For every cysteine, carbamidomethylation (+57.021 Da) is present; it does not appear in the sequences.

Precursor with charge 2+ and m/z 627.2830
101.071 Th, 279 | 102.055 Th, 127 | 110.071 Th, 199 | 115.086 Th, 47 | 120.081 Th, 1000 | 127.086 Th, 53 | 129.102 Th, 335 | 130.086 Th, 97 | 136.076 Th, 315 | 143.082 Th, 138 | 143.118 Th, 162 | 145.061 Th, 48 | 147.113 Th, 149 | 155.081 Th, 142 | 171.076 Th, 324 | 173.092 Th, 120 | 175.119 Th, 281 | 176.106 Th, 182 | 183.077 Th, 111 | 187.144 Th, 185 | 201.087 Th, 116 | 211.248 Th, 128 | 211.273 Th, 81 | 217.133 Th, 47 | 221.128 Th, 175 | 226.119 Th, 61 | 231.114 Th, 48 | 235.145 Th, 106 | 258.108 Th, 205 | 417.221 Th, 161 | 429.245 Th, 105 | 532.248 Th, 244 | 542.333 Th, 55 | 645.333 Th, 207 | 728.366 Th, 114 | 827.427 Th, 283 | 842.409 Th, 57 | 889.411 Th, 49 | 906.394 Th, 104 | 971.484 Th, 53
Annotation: 175.119: y(1), 417.221: y(3), 532.248: y(4), 645.333: y(5), 201.087: b(2), 728.366: y(6)-CH4SO, 842.409: y(7)-CH4SO, 183.077: b(2)-H2O, 102.055: a(1), 173.092: a(2), 101.071: immonium Q, 120.081: immonium F
Possible peptides:
1) EAFNM[Oxidation]IDQNR	99%
Modifications: oxidation on M5
Theoretical neutral mass: 1252.5506 Da
Bonds covered: 5 of 9
Order not shown by the fragments: E1-A2, F3-M5, Q8-N9

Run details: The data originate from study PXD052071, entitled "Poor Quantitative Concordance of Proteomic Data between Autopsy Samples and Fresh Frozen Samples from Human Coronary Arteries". The sample analysed here came from Homo sapiens. Sample details: material: left anterior descending coronary artery, proximal segment. Proteins were subjected to digestion with trypsin. Fragmentation: HCD; instrument: Q Exactive HF.